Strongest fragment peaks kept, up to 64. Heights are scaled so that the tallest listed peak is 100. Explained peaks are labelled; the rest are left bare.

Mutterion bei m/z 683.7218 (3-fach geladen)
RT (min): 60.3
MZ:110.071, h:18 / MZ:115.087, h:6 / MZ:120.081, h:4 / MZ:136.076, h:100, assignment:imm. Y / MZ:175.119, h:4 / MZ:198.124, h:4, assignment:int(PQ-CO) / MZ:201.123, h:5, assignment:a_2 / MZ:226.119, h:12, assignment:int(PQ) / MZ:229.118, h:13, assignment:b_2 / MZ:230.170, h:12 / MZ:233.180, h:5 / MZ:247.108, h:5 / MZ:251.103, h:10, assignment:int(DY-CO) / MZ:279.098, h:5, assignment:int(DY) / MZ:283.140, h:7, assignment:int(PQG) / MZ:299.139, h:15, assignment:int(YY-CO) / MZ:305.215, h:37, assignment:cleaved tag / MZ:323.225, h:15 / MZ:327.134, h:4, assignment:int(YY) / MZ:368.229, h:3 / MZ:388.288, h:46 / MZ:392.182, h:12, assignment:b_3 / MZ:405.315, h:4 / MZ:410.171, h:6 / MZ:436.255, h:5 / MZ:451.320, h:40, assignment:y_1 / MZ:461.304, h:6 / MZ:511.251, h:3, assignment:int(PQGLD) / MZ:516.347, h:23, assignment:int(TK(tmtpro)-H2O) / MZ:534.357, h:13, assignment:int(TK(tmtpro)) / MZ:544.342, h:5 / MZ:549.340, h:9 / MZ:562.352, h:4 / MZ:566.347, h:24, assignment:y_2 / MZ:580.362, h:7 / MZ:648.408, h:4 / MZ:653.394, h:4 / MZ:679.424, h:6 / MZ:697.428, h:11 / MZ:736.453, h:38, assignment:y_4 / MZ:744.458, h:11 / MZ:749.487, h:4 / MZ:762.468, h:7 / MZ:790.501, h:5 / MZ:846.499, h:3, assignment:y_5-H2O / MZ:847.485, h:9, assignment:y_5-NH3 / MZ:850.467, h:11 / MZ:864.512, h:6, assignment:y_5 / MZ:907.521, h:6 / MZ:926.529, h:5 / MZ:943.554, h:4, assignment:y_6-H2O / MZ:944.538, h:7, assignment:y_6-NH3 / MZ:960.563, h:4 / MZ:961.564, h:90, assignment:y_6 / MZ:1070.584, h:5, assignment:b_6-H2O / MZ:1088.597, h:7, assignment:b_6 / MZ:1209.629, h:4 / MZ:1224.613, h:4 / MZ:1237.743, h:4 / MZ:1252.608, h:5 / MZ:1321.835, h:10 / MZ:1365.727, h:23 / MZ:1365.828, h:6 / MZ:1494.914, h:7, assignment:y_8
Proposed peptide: LDYYTK(tmtpro)PQGLDK(tmtpro) [99%]
Chemical formula: C82[13C]14H151N17[15N]4O27; Precursor error: -0.2 ppm; Intensity explained: 63%; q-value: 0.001; Protein: Ankyrin repeat and MYND domain containing 2 (Ankmy2, A0ABK0LW01); Position in protein: 205-216; Protein's organism: Rattus norvegicus; Order taken from the database: L1-D2, T5-K6, G9-L10

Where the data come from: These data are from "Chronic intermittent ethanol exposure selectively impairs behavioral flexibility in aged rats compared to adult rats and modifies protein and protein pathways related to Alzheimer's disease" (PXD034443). The sample material stems from Rattus norvegicus. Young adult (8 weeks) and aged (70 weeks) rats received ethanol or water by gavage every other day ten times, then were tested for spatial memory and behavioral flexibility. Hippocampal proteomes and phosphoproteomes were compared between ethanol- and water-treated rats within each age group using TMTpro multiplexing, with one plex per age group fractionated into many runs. The sample: material: hippocampus; time: young adult (8 weeks old at start); tmt mix: ethanol gavage and water gavage rats; fraction: 2. enzyme=trypsin. MS used: Q Exactive HF.